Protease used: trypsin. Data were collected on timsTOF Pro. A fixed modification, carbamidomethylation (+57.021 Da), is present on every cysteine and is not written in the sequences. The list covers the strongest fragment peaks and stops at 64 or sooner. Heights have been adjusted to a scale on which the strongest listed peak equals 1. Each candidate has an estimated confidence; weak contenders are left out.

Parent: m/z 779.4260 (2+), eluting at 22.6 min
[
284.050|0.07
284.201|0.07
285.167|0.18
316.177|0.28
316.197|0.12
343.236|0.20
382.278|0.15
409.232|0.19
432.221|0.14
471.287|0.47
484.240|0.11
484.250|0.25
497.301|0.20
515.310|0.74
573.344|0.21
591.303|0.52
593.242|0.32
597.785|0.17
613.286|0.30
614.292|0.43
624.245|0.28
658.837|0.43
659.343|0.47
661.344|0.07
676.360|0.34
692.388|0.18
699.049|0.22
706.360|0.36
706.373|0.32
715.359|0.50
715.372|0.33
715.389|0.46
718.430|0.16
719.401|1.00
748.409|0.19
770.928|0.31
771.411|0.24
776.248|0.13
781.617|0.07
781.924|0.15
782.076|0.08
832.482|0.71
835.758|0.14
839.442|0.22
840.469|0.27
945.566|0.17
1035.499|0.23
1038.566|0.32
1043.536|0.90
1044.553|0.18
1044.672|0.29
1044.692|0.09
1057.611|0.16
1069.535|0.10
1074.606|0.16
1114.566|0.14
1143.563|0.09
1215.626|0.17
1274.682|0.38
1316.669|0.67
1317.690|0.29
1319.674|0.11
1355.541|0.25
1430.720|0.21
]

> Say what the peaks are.
484.250 is y4, 497.301 is b5-H2O, 515.310 is b5, 613.286 is y5, 658.837 is y12 2+, 659.343 is y12 2+ 13C, 706.373 is b13 2+, 715.372 is y13 2+, 719.401 is b7, 832.482 is b8, 945.566 is b9, 1043.536 is y9, 1074.606 is b10, 1114.566 is y10, 1215.626 is y11, 1274.682 is b12, 1316.669 is y12

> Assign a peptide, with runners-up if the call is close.
KITTAGFIIEAEHK
ID confidence: 0.99

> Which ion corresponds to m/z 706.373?
The m/z 706.373 peak is b13 2+, meaning the first 13 residues (KITTAGFIIEAEH), charge 2+.